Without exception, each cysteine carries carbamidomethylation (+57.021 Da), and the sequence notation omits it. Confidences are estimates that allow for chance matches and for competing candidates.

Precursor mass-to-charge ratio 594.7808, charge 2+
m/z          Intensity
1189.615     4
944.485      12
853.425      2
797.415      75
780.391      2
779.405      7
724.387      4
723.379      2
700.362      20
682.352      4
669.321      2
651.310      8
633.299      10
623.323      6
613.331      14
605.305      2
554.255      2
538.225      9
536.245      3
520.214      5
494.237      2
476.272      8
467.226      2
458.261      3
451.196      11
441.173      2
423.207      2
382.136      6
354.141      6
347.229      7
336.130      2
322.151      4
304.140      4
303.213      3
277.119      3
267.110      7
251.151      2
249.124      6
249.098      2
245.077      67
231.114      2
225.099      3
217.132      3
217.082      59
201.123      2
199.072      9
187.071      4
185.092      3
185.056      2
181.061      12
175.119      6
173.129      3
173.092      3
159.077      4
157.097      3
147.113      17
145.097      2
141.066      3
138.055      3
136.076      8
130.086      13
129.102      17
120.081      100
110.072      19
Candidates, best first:
1. DEFPSHESLK	almost certain, 99%
PTMs: none
Share of listed intensity explained: 81%
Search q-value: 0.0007
Observed mass: 1187.547 Da
Fragment annotation:
110.072 → Imm-H
120.081 → Imm-F
129.102 → y1-H2O
130.086 → y1-NH3
147.113 → y1
157.097 → int. PS-CO
173.129 → int. SL-CO
185.092 → int. PS
201.123 → int. SL
217.082 → a2
225.099 → int. SH
245.077 → b2
249.098 → int. HE-H2O
249.124 → int. EF-CO
267.110 → int. HE
277.119 → int. EF
304.140 → int. PSH-H2O
322.151 → int. PSH
336.130 → int. SHE-H2O
347.229 → y3
354.141 → int. SHE
441.173 → int. SHES
451.196 → int. PSHE
458.261 → y4-H2O
467.226 → int. HESL
476.272 → y4
538.225 → int. PSHES
613.331 → y5
651.310 → int. PSHESL
682.352 → y6-H2O
700.362 → y6
779.405 → y7-H2O
780.391 → y7-NH3
797.415 → y7
944.485 → y8

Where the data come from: Species listed for the study: Spodoptera frugiperda and Trichoplusia ni. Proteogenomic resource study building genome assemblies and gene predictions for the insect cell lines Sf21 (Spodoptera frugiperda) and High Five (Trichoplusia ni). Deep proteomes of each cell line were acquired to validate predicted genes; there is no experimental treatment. The sample: strain: Sf21; material: cells; extract: tryptic peptides, high pH reversed-phase prefractionated; method: MaxQuant Andromeda peak list, HCD FTMS. The protease here was trypsin. Where isotope peaks gave a fragment's charge, it was converted to its singly charged m/z.